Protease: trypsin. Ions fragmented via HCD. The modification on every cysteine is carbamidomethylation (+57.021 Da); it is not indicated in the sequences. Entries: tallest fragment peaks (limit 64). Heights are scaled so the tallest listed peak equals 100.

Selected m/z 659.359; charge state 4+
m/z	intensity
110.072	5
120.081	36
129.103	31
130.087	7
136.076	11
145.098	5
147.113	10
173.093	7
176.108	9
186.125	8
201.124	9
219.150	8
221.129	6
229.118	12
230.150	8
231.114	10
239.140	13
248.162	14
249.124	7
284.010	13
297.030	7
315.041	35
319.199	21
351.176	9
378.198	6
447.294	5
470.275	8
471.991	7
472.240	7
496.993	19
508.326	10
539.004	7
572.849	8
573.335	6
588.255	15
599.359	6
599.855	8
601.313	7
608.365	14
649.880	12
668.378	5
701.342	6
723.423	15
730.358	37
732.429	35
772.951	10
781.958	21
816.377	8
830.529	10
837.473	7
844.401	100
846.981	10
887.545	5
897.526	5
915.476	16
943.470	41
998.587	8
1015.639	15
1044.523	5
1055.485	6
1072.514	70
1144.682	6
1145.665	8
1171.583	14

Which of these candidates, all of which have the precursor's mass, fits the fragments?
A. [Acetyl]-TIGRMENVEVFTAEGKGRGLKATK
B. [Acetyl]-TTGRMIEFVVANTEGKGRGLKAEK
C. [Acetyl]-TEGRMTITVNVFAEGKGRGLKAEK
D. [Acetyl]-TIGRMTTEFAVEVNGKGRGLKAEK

A, namely [Acetyl]-TIGRMENVEVFTAEGKGRGLKATK. The number of matched b and y ions is 20 for A, 1 for B, 1 for C and 3 for D.

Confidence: 0.99
Fragment ions: {"imm(F)": 120.081, "y1-H2O": 129.103, "y1-NH3": 130.087, "int. TA-CO": 145.098, "y1": 147.113, "int. TA": 173.093, "int. GK": 186.125, "int. VE-CO": 201.124, "int. FT-CO": 221.129, "int. VE": 229.118, "y2-H2O": 230.150, "int. FT-H2O": 231.114, "b2-H2O": 239.140, "y2": 248.162, "int. FT": 249.124, "y3": 319.199, "y4": 447.294, "b4": 470.275, "b8++": 472.240, "y10++": 508.326, "y11++": 572.849, "y12-H2O++": 599.359, "y12-NH3++": 599.855, "b5": 601.313, "y12++": 608.365, "y13-H2O++": 649.880, "b12-H2O++": 701.342, "y14-H2O++": 723.423, "b6": 730.358, "y14++": 732.429, "y15-H2O++": 772.951, "y15++": 781.958, "y8": 830.529, "y16-H2O++": 837.473, "b7": 844.401, "a8": 915.476, "b8": 943.470, "y10": 1015.639, "a9": 1044.523, "b9-NH3": 1055.485, "b9": 1072.514, "y11": 1144.682, "b10": 1171.583}